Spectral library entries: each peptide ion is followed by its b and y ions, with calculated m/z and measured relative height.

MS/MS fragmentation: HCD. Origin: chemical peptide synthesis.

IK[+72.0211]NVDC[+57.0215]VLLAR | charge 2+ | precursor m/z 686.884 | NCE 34
(175.119 53) [y1] (246.156 32) [y2] (314.207 100) [b2] (359.240 31) [y3] (428.250 53) [b3]
(472.324 38) [y4] (527.319 10) [b4] (571.393 18) [y5] (642.346 3) [b5]

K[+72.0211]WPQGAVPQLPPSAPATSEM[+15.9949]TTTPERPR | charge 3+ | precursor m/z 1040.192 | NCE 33
(175.119 9) [y1] (272.172 4) [y2] (387.203 20) [b2] (428.273 3) [y3] (654.368 5) [y5]
(740.373 4) [b6] (839.441 5) [b7] (971.470 47) [y18^2+] (1028.012 6) [y19^2+] (1132.057 9) [b21^2+]
(1140.568 100) [y21^2+] (1190.102 8) [y22^2+] (1225.621 4) [y23^2+] (1254.132 10) [y24^2+] (1366.687 21) [y26^2+]

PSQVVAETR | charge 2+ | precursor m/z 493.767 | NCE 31
(175.119 10) [y1] (185.092 36) [b2] (276.167 46) [y2] (288.161 3) [y5^2+] (313.151 49) [b3]
(337.695 1) [y6^2+] (401.725 2) [y7^2+] (405.209 12) [y3] (412.219 29) [b4] (445.241 1) [y8^2+]
(476.246 61) [y4] (511.287 8) [b5] (575.315 100) [y5] (582.325 3) [b6] (674.383 82) [y6]
(711.367 1) [b7] (802.442 61) [y7] (812.415 1) [b8] (889.474 92) [y8]

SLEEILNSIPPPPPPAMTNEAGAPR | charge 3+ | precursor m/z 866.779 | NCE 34
(175.119 21) [y1] (201.123 36) [b2] (272.172 7) [y2] (330.166 22) [b3] (400.230 4) [y4]
(459.209 39) [b4] (471.267 13) [y5] (557.769 11) [y11^2+] (572.293 22) [b5] (600.310 4) [y6]
(606.296 98) [y12^2+] (654.822 78) [y13^2+] (685.377 12) [b6] (703.348 98) [y14^2+] (714.353 8) [y7]
(751.875 29) [y15^2+] (799.420 4) [b7] (800.401 35) [y16^2+] (815.401 18) [y8] (886.452 15) [b8]
(946.441 11) [y9] (999.536 6) [b9] (1017.478 12) [y10] (1114.531 69) [y11] (1211.584 100) [y12]
(1308.636 71) [y13] (1405.689 38) [y14] (1502.742 18) [y15] (1599.795 10) [y16]

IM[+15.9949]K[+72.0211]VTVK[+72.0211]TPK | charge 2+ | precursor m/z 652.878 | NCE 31
(147.113 51) [y1] (244.166 77) [y2] (261.127 76) [b2] (345.213 43) [y3] (461.243 50) [b3]
(522.819 5) [y8^2+] (545.329 25) [y4] (560.311 32) [b4] (596.336 17) [y9^2+] (745.445 100) [y6]
(844.514 78) [y7] (1044.630 92) [y8] (1191.665 5) [y9]

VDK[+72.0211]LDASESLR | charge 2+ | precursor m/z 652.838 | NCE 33
(175.119 7) [y1] (215.103 5) [b2] (288.203 2) [y2] (375.235 7) [y3] (415.219 44) [b3]
(504.278 5) [y4] (528.303 1) [b4] (545.791 5) [y9^2+] (591.310 18) [y5] (603.304 1) [y10^2+]
(643.330 1) [b5] (662.347 39) [y6] (777.374 100) [y7] (890.458 71) [y8] (1090.574 15) [y9]
(1205.601 13) [y10]

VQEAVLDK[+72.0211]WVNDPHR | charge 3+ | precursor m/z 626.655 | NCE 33
(175.119 29) [y1] (205.119 3) [y3^2+] (228.134 34) [b2] (312.178 5) [y2] (357.177 9) [b3]
(409.231 100) [y3] (428.214 8) [b4] (462.228 2) [y7^2+] (524.258 10) [y4] (527.282 3) [b5]
(562.286 4) [y8^2+] (571.298 7) [b9^2+] (619.799 4) [y9^2+] (638.300 43) [y5] (640.366 2) [b6]
(676.341 4) [y10^2+] (725.875 3) [y11^2+] (737.369 46) [y6] (761.394 2) [y12^2+] (923.448 44) [y7]
(955.509 7) [b8] (1123.564 16) [y8] (1238.591 26) [y9] (1351.675 16) [y10]

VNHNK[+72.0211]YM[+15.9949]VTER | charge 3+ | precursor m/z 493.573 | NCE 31
(175.119 59) [y1] (203.108 3) [y3^2+] (214.119 16) [b2] (304.162 9) [y2] (333.172 37) [b5^2+]
(351.178 59) [b3] (405.209 90) [y3] (407.692 21) [y6^2+] (414.704 10) [b6^2+] (465.220 20) [b4]
(488.221 12) [b7^2+] (504.278 100) [y4] (564.771 6) [y8^2+] (633.301 23) [y9^2+] (651.313 34) [y5]
(665.337 41) [b5] (690.322 6) [y10^2+] (814.376 30) [y6] (828.400 29) [b6] (975.435 1) [b7]
(1014.492 2) [y7]

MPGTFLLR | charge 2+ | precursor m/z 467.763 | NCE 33
(175.119 60) [y1] (229.101 6) [b2] (288.203 17) [y2] (401.287 12) [y3] (402.242 47) [y7^2+]
(548.355 24) [y4] (649.403 26) [y5] (706.425 100) [y6] (803.477 88) [y7]

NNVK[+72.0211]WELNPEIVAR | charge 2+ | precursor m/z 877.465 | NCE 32
(175.119 30) [y1] (229.093 100) [b2] (246.156 15) [y2] (328.162 83) [b3] (345.224 9) [y3]
(458.309 12) [y4] (528.278 23) [b4] (684.404 54) [y6] (713.888 5) [y11^2+] (763.422 1) [y12^2+]
(798.447 31) [y7] (843.400 4) [b6] (911.531 24) [y8] (1040.573 41) [y9] (1226.653 73) [y10]
(1426.769 23) [y11] (1525.837 1) [y12]

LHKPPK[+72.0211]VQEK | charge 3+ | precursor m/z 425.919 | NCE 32
(147.113 100) [y1] (251.150 81) [b2] (352.203 3) [y5^2+] (379.245 7) [b3] (387.237 19) [b6^2+]
(400.729 4) [y6^2+] (404.214 7) [y3] (436.771 2) [b7^2+] (449.256 71) [y7^2+] (500.801 24) [b8^2+]
(503.282 16) [y4] (513.303 80) [y8^2+] (565.322 12) [b9^2+] (581.833 49) [y9^2+] (703.398 7) [y5]
(773.467 7) [b6] (800.451 24) [y6] (872.535 10) [b7] (897.504 78) [y7] (1025.599 2) [y8]

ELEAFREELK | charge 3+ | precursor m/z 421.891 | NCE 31
(147.113 100) [y1] (243.134 3) [b2] (260.197 66) [y2] (337.695 9) [y5^2+] (373.695 1) [b6^2+]
(389.239 4) [y3] (411.229 26) [y6^2+] (446.748 54) [y7^2+] (511.269 50) [y8^2+] (518.282 3) [y4]
(567.811 2) [y9^2+] (674.383 2) [y5] (746.383 7) [b6] (821.452 1) [y6] (875.426 3) [b7]